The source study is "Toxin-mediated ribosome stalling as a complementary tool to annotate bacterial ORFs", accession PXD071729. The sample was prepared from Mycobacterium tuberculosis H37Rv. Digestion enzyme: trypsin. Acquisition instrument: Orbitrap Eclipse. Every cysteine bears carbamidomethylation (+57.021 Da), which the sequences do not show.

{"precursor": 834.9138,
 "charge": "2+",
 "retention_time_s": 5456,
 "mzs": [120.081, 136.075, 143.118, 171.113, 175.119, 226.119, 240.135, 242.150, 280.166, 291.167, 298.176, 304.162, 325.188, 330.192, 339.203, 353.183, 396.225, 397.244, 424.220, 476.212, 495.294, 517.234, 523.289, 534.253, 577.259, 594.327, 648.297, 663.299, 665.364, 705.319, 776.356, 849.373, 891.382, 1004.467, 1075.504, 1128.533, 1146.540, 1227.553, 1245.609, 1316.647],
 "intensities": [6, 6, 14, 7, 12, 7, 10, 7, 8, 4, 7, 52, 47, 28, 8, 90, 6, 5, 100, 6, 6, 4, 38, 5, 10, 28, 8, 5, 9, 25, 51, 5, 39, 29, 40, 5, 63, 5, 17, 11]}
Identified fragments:
175.119,y1
304.162,y2
476.212,y4
577.259,y5
648.297,y6
705.319,y7
776.356,y8
891.382,y9
1004.467,y10
1075.504,y11
1146.540,y12
1245.609,y13
1316.647,y14
353.183,b4
424.220,b5
523.289,b6
594.327,b7
665.364,b8
1128.533,y12-H2O
226.119,a3
325.188,a4
396.225,a5
495.294,a6
242.150,int(AAV)
Peptide call: [Gln->pyro-Glu]-QAAVAVAALDAGATGDER
How sure: 99%
Other candidates: none
Organism: Mycobacterium tuberculosis
Observed mass: 1667.813 Da
Stretches of unproven order: Q1-V4, G15-D16
Likely also present: GISVVAPAGGAYSM[Oxidation]YTNWEQDGSK (3+, m/z 835.38): b2 171.113, y3 291.167, y5 534.253, y6 663.299, y7 849.373